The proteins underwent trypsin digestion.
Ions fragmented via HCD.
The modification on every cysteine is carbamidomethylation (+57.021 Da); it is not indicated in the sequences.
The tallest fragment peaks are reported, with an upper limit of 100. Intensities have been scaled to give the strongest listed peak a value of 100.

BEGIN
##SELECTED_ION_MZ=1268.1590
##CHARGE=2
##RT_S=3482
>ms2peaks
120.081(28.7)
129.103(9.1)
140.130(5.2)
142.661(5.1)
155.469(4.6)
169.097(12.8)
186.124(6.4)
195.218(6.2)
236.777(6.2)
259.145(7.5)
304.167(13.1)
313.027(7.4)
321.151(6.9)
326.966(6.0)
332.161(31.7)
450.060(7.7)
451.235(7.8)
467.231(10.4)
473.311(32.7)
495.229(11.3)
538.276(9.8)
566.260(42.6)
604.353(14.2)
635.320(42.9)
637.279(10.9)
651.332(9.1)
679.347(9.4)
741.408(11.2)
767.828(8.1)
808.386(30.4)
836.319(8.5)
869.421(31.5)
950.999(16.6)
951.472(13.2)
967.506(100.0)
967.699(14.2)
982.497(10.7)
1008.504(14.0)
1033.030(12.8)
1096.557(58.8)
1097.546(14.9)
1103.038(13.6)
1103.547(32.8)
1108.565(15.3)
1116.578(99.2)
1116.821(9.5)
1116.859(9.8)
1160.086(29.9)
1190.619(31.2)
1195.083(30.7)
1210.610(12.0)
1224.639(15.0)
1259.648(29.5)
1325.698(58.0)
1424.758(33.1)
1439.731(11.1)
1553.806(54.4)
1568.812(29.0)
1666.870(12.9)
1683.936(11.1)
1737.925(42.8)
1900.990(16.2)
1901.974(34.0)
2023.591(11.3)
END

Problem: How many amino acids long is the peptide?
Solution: A total of 23 residues.

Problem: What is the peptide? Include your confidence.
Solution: GVFPAYYAIEVTKEPEHMAALAK (very strong, 99%)

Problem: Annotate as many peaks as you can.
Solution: 967.51 -> y9 | 1116.58 -> y20²⁺ | 1096.56 -> y10 | 1325.70 -> y12 | 1553.81 -> y14 | 635.32 -> b6 | 1737.93 -> y16 | 566.26 -> PAYYA internal | 1424.76 -> y13 | 1103.55 -> b20²⁺ iso1 | 473.31 -> y5 | 332.16 -> PAY internal | 869.42 -> b8 | 1195.08 -> b22²⁺ | 1259.65 -> prec-NH3²⁺ | 1568.81 -> b14 | 120.08 -> immonium F | 951.00 -> y17²⁺ | 1900.99 -> y17 | 1224.64 -> y11 | 604.35 -> y6 | 1103.04 -> b20²⁺ | 304.17 -> b3 | 1666.87 -> y15 | 169.10 -> PA internal | 1210.61 -> b11 | 741.41 -> y7 | 637.28 -> PEHMAA internal | 982.50 -> b9 | 679.35 -> PAYYAI internal | 129.10 -> a2

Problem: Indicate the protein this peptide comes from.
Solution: C-Jun-amino-terminal kinase-interacting protein 1 (MAPK8IP1, Q9UQF2), residues 537 to 559.

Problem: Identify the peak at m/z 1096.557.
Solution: For m/z 1096.557, the assignment is y10: the last 10 residues (EPEHMAALAK), charge 1+.

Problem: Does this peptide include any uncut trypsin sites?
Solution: Missed cleavage count: 1; located after K13.

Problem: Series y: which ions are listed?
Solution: y5, y6, y7, y9, y10, y11, y12, y13, y14, y15, y16, y17 and y20.